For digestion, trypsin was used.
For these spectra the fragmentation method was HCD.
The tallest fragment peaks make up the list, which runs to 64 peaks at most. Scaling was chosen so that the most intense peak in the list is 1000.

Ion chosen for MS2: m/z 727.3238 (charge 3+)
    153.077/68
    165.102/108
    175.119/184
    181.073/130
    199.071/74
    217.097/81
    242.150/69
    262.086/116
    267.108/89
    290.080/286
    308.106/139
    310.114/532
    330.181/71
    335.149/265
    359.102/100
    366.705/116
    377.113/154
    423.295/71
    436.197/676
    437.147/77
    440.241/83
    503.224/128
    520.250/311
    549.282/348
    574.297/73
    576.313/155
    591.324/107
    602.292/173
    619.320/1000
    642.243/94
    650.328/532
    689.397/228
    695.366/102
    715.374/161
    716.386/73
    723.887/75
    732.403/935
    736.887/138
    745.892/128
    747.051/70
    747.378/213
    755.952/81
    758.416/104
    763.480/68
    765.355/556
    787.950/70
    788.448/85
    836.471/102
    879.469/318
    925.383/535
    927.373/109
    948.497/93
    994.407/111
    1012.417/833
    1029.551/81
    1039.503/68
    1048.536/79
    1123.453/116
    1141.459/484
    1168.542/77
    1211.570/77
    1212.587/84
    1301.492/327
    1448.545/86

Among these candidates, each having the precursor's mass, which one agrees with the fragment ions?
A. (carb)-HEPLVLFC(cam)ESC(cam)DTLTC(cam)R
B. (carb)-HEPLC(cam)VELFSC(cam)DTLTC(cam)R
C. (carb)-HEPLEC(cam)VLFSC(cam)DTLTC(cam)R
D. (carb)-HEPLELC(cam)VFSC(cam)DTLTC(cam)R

(A)
b and y ions matched to peaks: 20 for A, 12 for B, 12 for C and 12 for D.

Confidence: 0.99
Annotated peaks: 153.08 is a1 | 175.12 is y1 | 181.07 is b1 | 262.09 is int TC(cam) | 290.08 is int C(cam)E | 308.11 is int FC(cam) | 310.11 is b2 | 335.15 is y2 | 359.10 is int C(cam)ES-H2O | 366.71 is b6(2+) | 377.11 is int C(cam)ES | 423.30 is int PLVL | 436.20 is y3 | 437.15 is int FC(cam)E | 440.24 is b7(2+) | 520.25 is b4 | 549.28 is y4 | 591.32 is a5 | 619.32 is b5 | 642.24 is y10-H2O(2+) | 650.33 is y5 | 732.40 is b6 | 765.36 is y6 | 879.47 is b7 | 925.38 is y7 | 994.41 is y8-H2O | 1012.42 is y8 | 1039.50 is b8 | 1123.45 is y9-H2O | 1141.46 is y9 | 1168.54 is b9 | 1301.49 is y10